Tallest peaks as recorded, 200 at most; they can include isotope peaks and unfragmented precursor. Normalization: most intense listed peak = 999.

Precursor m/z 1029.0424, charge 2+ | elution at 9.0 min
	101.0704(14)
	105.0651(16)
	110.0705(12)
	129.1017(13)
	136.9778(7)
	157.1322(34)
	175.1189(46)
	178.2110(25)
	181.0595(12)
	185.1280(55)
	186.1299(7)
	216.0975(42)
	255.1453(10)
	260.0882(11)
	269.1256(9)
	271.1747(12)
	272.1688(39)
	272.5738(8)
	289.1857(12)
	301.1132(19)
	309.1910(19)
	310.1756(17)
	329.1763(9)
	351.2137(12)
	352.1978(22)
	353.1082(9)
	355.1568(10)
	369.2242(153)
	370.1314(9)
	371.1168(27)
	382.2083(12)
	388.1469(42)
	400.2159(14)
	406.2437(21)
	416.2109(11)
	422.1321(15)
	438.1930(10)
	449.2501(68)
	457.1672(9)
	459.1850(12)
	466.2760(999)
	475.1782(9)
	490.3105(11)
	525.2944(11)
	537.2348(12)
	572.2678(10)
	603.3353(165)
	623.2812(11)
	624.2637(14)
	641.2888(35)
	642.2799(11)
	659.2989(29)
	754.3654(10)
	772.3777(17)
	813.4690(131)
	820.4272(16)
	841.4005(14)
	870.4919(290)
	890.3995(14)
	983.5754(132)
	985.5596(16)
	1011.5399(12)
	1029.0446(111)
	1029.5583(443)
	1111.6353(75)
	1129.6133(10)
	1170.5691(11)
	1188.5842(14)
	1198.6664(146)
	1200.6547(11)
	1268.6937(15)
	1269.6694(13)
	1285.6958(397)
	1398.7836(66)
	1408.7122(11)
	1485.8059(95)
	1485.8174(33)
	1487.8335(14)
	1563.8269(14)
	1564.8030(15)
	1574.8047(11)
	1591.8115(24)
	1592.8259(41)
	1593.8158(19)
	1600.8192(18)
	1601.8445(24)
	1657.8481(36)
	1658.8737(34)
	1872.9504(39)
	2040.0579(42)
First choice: LASQGDSISSQLGPIHPPPR
Conf.: near certain, 99%
Other contenders: none found
Molecular formula: C89H145N27O29
Monoisotopic mass: 2056.0702 Da
Precursor mass error: +0.0 ppm
Backbone bonds with an ion: 15 of 19
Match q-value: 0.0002
Measured neutral mass: 2056.070 Da
Order taken from the database: L1-A2, S3-Q4, G5-D6, P14-I15
Assignments: y1 (175.1189); y2 (272.1688); y3 (369.2242); y4 (466.2760); y5 (603.3353); y7 (813.4690); y8 (870.4919); y9 (983.5754); y10 (1111.6353); y11 (1198.6664); y12 (1285.6958); y13 (1398.7836); y14 (1485.8174); y16 (1657.8481); y18 (1872.9504); b2 (185.1280); b4 (400.2159); b6 (572.2678); b7 (659.2989); b8 (772.3777); b16 (1591.8115); y2-NH3 (255.1453); y3-H2O (351.2137); y3-NH3 (352.1978); y4-NH3 (449.2501); y16-H2O^2 (820.4272); b4-H2O (382.2083); b7-H2O (641.2888); b8-H2O (754.3654); b9-H2O (841.4005); b12-NH3 (1170.5691); a2 (157.1322); parent^2 (1029.0446); internal-SQ (216.0975); internal-GDS (260.0882); internal-QGD (301.1132); internal-SQGD (388.1469); internal-ISSQ (416.2109); Q immonium (101.0704); H immonium (110.0705); b2+i (186.1299); b16+i (1592.8259); b16+2i (1593.8158)

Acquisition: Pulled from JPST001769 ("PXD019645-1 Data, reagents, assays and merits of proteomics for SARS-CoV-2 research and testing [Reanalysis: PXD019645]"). For digestion, trypsin was used. The experiment used Orbitrap Fusion Lumos as its mass spectrometer.